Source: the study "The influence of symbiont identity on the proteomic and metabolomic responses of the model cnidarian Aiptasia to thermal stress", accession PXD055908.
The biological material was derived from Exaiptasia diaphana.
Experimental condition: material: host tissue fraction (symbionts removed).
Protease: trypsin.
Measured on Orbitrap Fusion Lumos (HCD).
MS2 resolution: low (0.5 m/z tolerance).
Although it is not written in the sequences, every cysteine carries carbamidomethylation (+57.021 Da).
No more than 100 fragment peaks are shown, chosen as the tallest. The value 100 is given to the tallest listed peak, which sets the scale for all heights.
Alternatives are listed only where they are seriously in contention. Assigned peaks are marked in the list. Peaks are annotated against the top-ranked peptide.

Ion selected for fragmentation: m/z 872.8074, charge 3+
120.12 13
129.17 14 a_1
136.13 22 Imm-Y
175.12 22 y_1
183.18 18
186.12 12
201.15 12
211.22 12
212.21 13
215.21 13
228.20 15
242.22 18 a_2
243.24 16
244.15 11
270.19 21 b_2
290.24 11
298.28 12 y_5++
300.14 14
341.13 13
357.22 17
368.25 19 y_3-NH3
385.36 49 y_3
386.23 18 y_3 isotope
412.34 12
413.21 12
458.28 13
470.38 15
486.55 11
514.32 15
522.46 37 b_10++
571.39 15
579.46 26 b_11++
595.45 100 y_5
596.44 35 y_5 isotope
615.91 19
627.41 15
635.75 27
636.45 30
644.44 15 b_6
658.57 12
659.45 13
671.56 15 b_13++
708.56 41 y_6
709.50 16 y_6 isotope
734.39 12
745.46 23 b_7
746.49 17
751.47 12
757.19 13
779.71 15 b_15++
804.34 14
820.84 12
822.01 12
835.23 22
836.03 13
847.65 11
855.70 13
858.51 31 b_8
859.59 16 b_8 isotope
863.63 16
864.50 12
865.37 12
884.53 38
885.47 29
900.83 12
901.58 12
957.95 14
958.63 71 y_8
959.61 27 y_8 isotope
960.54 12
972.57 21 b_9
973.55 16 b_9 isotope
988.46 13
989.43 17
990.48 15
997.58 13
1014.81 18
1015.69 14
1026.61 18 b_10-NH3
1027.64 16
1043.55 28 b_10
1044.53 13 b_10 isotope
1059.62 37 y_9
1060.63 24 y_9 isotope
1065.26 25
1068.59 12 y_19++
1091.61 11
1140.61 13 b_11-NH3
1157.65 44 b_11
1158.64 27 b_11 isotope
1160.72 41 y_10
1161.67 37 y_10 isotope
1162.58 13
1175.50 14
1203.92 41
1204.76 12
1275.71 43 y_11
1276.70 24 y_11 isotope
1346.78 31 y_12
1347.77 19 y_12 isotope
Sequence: RLPGGYTLNANLADTTSYLPIPLR (prob. 99%)
Monoisotopic mass: 2615.4071 Da; Intensity explained: 55%; Bonds covered: 17 of 23; Observed mass: 2615.400 Da; Residues whose order the peaks leave open: R1-L2, P3-G5, S17-Y18, P20-I21, P22-L23